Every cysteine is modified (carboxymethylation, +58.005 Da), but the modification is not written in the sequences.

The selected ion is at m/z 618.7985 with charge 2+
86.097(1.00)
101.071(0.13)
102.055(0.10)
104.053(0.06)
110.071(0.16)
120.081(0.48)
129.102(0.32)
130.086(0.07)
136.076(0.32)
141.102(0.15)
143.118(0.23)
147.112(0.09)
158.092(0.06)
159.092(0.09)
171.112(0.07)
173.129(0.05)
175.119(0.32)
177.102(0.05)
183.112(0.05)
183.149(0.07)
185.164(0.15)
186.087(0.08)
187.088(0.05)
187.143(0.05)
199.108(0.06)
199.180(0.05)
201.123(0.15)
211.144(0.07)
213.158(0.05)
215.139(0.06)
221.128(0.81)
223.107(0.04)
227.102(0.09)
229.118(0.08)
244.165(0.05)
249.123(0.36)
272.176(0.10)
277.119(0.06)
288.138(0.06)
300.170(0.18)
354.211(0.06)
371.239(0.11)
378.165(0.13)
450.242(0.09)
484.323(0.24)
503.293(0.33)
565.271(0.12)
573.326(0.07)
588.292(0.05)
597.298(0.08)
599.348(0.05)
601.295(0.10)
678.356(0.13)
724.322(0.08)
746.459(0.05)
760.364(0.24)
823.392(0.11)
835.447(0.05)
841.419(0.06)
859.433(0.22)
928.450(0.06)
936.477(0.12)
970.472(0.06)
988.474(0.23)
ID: TFEVCDLPVR
Confidence: high, 99%
Mods: only the fixed ones
Elemental formula: C54H85N13O18S
Precursor error: -2.6 ppm
Bonds covered: 7 of 9
Order taken from the database: T1-F2, P8-V9
Fragment assignments:
86.10  Imm-L/I
221.13  a2
120.08  Imm-F
249.12  b2
175.12  y1
484.32  y4
760.36  y6
988.47  y8
859.43  y7
201.12  int. EV-CO
378.17  b3
371.24  y3
102.06  Imm-E
229.12  int. EV
183.15  int. LP-CO
211.14  int. LP
158.09  y1-NH3
970.47  y8-H2O
277.12  int. FE
841.42  y7-H2O
354.21  y3-NH3
599.35  y5
Another precursor seems to contribute: KLGITPEGQSYLDQFR (3+, m/z 617.99): y3 450.24, y4 565.27, y5 678.36, y7 928.45

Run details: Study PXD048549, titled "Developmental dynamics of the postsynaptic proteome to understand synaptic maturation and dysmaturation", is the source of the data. Organisms in this study: Callithrix jacchus and Mus musculus. Conditions of this sample: health: normal; time: adult; extract: postsynaptic density fraction. Protease: trypsin. Instrument = Q Exactive HF-X; fragmentation = HCD.